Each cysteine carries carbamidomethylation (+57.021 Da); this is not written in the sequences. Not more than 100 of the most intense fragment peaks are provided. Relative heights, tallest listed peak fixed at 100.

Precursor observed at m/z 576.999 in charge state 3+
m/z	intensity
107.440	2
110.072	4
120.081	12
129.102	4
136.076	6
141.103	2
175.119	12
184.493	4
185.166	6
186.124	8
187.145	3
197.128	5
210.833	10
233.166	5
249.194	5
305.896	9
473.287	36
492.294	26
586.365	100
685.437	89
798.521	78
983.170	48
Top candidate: NVGNFATQVLVIALNR
Estimated probability: 0.90
Chemical formula: C77H129N23O22 | Theoretical neutral mass: 1727.9683 Da | Bonds covered: 5 of 15 | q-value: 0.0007 | Measured neutral mass: 1727.975 Da
Assignments:
imm(F)	120.08
y1	175.12
a2	186.12
y4	473.29
y5	586.37
y6	685.44
y7	798.52

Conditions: The study's record names Homo sapiens and Toxoplasma gondii RH. Recorded for this sample: strain: RH AP2XII-1 mAID / AP2XI-2 mAID; material: infected human foreskin fibroblast cells; genotype: AP2XII-1 and AP2XI-2 conditional double knockdown (auxin-inducible degron); treatment: indole-3-acetic acid (AP2 depletion); time: 48 h; medium: DMEM with 10% fetal bovine serum. Cleavage enzyme: trypsin. Spectra were acquired on Q Exactive HF.